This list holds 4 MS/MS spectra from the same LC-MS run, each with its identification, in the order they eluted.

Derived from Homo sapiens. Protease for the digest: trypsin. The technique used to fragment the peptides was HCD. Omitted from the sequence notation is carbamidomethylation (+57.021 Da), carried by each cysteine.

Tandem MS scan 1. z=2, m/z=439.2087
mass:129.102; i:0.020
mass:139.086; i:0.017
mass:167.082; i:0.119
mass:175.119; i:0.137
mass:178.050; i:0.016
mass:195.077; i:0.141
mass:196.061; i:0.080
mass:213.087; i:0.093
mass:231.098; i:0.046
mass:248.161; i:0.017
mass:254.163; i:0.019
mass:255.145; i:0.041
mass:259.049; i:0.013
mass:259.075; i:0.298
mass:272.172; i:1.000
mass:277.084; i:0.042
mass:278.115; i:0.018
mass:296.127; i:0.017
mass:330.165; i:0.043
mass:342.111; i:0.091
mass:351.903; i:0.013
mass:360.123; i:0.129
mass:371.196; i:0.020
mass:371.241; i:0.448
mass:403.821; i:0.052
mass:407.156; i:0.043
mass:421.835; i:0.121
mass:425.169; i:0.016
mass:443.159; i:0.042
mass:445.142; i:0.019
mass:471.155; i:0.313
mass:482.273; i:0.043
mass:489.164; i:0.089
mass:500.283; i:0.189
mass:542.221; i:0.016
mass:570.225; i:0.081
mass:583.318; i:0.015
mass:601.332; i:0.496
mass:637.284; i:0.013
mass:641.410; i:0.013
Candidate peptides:
1) EM[Oxidation]TEVPR	almost certain
Modifications: oxidation on M2 | Elemental formula: C35H60N10O14S
Annotated peaks: y2 = 272.172, y5 = 601.332, y3 = 371.241, b2-H2O = 259.075, y4 = 500.283, y1 = 175.119, b3-H2O = 360.123, b2-CH4SO = 213.087, b4-H2O = 489.164, TE internal = 231.098, y4-H2O = 482.273, TEV internal = 330.165, b2 = 277.084, y2-NH3 = 255.145, y2-H2O = 254.163, y5-H2O = 583.318

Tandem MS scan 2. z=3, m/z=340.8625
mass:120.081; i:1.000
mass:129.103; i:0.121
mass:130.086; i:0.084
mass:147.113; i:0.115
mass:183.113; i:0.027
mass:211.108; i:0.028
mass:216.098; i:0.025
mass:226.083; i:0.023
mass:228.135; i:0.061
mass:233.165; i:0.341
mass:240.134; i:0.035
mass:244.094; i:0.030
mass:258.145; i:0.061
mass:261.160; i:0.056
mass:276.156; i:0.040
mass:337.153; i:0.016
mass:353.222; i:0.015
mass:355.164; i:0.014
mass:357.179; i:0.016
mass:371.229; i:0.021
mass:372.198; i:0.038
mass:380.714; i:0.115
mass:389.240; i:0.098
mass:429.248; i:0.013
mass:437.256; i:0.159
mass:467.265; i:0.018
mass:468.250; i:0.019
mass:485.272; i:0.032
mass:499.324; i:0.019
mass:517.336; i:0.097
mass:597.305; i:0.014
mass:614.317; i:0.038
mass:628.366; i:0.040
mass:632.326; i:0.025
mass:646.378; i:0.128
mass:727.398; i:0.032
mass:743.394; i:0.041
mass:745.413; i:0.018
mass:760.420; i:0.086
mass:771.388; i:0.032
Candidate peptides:
1) FLNEKLEK	almost certain
Modifications: none | Elemental formula: C47H77N11O14
Annotated peaks: immonium F = 120.081, a2 = 233.165, y7(2+) = 437.256, y5 = 646.378, y1-H2O = 129.103, y6(2+) = 380.714, y1 = 147.113, y3 = 389.240, y4 = 517.336, y6 = 760.420, y1-NH3 = 130.086, LN internal = 228.135, y2-H2O = 258.145, b2 = 261.160, y6-NH3 = 743.394, y2 = 276.156, y5-H2O = 628.366, y6-NH3(2+) = 372.198, LNEK internal = 485.272, NE internal = 244.094, NE-CO internal = 216.098, NE-H2O internal = 226.083, y3-H2O = 371.229, y4-H2O = 499.324, LNE internal = 357.179

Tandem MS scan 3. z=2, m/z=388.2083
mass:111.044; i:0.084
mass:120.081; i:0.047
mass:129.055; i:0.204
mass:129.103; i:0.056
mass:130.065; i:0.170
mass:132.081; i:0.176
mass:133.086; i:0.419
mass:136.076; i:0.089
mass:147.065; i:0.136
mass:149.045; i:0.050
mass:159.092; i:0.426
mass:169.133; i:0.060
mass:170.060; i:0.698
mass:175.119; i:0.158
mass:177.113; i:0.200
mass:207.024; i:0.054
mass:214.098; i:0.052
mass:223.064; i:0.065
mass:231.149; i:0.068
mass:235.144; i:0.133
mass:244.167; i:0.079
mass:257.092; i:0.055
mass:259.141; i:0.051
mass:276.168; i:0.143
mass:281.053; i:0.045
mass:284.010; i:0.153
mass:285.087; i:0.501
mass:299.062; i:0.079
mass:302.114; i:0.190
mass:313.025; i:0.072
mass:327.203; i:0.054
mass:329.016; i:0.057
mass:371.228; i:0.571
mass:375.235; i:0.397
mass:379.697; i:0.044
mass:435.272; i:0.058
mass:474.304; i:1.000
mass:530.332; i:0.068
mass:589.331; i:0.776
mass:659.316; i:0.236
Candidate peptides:
1) WDVVTR	almost certain
Modifications: none | Elemental formula: C35H54N10O10
Annotated peaks: y4 = 474.304, y5 = 589.331, immonium W = 159.092, y3 = 375.235, b2 = 302.114, y1 = 175.119, y2 = 276.168, y2-NH3 = 259.141, p-NH3(2+) = 379.697

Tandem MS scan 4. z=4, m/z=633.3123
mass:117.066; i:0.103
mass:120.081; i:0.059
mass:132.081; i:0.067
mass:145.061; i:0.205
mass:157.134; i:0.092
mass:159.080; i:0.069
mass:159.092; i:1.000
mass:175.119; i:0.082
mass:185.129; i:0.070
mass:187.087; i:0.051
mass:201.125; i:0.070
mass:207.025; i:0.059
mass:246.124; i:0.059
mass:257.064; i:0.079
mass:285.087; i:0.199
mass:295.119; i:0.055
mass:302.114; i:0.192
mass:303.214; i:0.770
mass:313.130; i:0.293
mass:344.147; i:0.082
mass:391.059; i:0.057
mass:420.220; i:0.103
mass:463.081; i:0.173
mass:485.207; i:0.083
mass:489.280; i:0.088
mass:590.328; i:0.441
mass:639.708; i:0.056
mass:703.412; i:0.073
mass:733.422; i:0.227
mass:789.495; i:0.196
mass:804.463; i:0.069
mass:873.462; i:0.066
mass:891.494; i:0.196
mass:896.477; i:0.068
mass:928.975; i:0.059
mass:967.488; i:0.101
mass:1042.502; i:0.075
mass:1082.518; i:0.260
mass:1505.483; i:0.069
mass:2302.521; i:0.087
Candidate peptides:
1) GSWDDLVEGHNELSVSTLTADKR via the M+1 peak	highly likely
Modifications: none | Elemental formula: C107H169N31O40
Annotated peaks: immonium W = 159.092, y2 = 303.214, y5 = 590.328, b3-H2O = 313.130, b2 = 145.061, y8 = 891.494, WD internal = 302.114, a2 = 117.066, y4 = 489.280, DDL internal = 344.147, y1 = 175.119, y6 = 703.412, LS internal = 201.125, y7 = 804.463